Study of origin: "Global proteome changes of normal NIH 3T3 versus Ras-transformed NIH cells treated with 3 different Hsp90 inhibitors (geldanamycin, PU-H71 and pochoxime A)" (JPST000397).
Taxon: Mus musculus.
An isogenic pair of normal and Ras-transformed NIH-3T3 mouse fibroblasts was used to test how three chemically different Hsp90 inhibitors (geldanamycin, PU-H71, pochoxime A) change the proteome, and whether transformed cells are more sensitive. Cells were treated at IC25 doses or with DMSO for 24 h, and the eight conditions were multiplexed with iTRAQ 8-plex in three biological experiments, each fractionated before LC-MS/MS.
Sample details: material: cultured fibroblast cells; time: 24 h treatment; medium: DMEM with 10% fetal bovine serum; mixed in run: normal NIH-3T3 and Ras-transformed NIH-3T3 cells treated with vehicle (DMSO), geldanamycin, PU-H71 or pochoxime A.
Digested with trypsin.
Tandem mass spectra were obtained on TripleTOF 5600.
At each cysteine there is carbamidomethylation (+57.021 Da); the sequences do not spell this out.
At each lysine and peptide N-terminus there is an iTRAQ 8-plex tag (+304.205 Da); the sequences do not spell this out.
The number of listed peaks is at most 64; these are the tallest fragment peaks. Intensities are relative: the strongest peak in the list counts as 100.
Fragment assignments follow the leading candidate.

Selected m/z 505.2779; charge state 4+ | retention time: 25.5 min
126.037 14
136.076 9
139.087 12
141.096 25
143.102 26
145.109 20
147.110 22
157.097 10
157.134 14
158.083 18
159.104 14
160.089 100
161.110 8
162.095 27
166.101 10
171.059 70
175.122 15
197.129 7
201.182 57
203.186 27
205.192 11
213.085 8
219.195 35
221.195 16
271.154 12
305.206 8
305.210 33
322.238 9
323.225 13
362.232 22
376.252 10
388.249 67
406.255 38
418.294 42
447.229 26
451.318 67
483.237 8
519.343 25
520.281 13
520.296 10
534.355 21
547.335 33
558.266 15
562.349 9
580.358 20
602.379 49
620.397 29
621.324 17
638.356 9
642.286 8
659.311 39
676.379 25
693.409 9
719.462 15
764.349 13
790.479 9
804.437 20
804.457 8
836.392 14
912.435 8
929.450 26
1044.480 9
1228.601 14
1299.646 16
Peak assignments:
175.122  y1
447.229  y4
659.311  y6
929.450  y9
1044.480  y10
558.266  y11^2
1228.601  y12
1299.646  y13
406.255  b1
519.343  b2
620.397  b3
719.462  b4
642.286  y6-NH3
912.435  y9-NH3
602.379  b3-H2O
305.210  cleaved tag
Peptide matches:
1. TITVALADGGRPDNTGR (99%)
Molecular formula: C77[13C]7H144N27[15N]O29; Backbone bonds with an ion: 11 of 16; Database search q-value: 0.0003; Source protein: Alanine--tRNA ligase, cytoplasmic (Aars1, Q8BGQ7); Taxon: Mus musculus; Order not fixed by the main ion series: G9-R11, P12-D13, N14-G16